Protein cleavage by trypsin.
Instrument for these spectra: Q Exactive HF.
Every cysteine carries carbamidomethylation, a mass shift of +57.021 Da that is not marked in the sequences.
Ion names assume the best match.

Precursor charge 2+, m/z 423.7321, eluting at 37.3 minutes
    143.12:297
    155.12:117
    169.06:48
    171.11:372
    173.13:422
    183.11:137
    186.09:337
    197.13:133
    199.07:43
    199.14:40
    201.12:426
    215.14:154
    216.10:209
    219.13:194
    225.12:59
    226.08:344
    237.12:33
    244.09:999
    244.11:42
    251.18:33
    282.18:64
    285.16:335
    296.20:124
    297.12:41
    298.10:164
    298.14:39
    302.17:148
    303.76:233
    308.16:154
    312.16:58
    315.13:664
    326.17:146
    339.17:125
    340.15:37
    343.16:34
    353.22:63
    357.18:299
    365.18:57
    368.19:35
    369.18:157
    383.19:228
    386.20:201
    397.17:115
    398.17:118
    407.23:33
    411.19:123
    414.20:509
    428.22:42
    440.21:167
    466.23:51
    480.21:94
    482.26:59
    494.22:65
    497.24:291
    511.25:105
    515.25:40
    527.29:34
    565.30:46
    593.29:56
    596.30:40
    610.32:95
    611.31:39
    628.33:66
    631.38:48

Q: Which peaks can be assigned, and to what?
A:
219.13	y2 +VT
171.11	b2 +VA
285.16	b3 +N
414.20	b4 +E
527.29	b5 +I
628.33	b6 +T
201.12	y2-18
302.17	y3-18
397.17	b4-17
610.32	b6-18
611.31	b6-17
143.12	a2
386.20	a4
297.12	internal ANE-18
315.13	internal ANE
339.17	internal NEI-18
357.18	internal NEI
428.22	internal ANEI

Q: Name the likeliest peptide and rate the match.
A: VANEITVT (prob. 0.95)

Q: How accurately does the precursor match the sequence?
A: A theoretical m/z of 423.7320 puts the error at +0.2 ppm.

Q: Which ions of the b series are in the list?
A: b2, b3, b4, b5 and b6.

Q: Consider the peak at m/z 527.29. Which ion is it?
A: The ion b5 accounts for m/z 527.29: the first 5 residues (VANEI), charge 1+.

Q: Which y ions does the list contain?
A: y2.